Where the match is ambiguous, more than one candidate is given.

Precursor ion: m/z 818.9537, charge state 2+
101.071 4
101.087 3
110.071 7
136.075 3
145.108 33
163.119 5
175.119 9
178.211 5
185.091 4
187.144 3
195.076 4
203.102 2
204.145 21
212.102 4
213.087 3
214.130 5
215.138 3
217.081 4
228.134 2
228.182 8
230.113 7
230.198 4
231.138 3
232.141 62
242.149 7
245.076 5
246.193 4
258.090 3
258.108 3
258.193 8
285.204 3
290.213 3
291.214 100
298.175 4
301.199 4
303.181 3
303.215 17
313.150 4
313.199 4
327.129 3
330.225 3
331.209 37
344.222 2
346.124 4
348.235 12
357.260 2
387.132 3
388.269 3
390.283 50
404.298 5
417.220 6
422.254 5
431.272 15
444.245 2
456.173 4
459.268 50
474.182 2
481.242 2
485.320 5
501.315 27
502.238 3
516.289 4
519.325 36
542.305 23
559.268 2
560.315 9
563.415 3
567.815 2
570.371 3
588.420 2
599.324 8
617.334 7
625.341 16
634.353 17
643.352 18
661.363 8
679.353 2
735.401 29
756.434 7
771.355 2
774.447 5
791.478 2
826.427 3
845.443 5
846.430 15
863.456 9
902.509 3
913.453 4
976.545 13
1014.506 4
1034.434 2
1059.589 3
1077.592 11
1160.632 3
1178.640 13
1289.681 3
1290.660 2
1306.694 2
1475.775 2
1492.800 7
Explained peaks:
* 101.07 = immonium Q
* 145.11 = intact tag
* 185.09 = int TT-H2O
* 187.14 = int TL-CO
* 203.10 = int TT
* 204.15 = a(1)
* 212.10 = int QT-H2O
* 215.14 = int TL
* 217.08 = int TD
* 228.13 = int VQ
* 230.11 = int QT
* 232.14 = b(1)
* 242.15 = int LQ
* 245.08 = int DE
* 291.21 = y(1)
* 303.22 = a(2)
* 313.20 = b(2)-H2O
* 331.21 = b(2)
* 346.12 = int TDE
* 390.28 = y(2)
* 431.27 = a(3)
* 444.25 = int QTTL
* 459.27 = b(3)
* 474.18 = int QTDE
* 501.32 = y(3)-H2O
* 519.33 = y(3)
* 542.31 = b(4)-H2O
* 560.32 = b(4)
* 634.35 = y(4)
* 643.35 = b(5)-H2O
* 661.36 = b(5)
* 735.40 = y(5)
* 756.43 = b(6)-H2O
* 774.45 = b(6)
* 845.44 = y(6)-H2O
* 846.43 = y(6)-NH3
* 863.46 = y(6)
* 902.51 = b(7)
* 976.55 = y(7)
* 1059.59 = y(8)-H2O
* 1077.59 = y(8)
* 1160.63 = y(9)-H2O
* 1178.64 = y(9)
* 1289.68 = y(10)-NH3
* 1306.69 = y(10)
Top hit: (itraq4)-SVQTTLQTDEVK(itraq4) [99%]
Modifications: an iTRAQ 4-plex tag on the N-terminus and an iTRAQ 4-plex tag on K12
Backbone bonds with an ion: 11 of 11
Precursor neutral mass: 1635.893 Da
Residues whose order the peaks leave open: none

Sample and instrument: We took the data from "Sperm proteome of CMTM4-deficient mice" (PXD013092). The sample is from Mus musculus. Experimental condition: material: sperm; itraq mix: Cmtm4 knockout and wild type. Proteins were cut into peptides with trypsin. Data acquired on Q Exactive.